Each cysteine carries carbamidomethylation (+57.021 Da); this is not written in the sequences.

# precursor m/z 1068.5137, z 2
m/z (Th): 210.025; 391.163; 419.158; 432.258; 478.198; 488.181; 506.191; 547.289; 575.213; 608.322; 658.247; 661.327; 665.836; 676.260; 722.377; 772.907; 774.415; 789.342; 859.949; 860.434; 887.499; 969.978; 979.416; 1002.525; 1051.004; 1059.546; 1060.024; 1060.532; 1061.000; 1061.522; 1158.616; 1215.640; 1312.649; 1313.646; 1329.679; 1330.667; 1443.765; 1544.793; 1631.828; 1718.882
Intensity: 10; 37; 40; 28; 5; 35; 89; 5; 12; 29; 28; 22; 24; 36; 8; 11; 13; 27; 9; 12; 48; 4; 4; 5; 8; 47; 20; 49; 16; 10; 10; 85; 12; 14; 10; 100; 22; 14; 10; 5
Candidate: [Gln->pyro-Glu]-QSGYSSTINGVGDLLNDREK - firm
Modified residues: cyclisation to pyroglutamate on the N-terminus; Calculated monoisotopic mass: 2135.0131 Da; Precursor mass error: -0.1 ppm; Share of listed intensity explained: 63%; Bond coverage: 12 of 19; Observed mass: 2135.013 Da; Stretches of unproven order: Q1-Y4, S6-I8, R18-K20
Matched peaks: 506.191 -> b5 | 1215.640 -> y11 | 887.499 -> y7 | 1059.546 -> y9 | 419.158 -> b4 | 391.163 -> a4 | 676.260 -> b7-H2O | 488.181 -> b5-H2O | 608.322 -> y11++ | 432.258 -> y3 | 789.342 -> b8-H2O | 661.327 -> y5 | 1313.646 -> y12-NH3 13C | 774.415 -> y6 | 575.213 -> b6-H2O | 1312.649 -> y12-NH3 | 1158.616 -> y10 | 1329.679 -> y12 | 547.289 -> y4 | 478.198 -> a5 | 1002.525 -> y8

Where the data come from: Protease: trypsin. Which instrument? Q Exactive.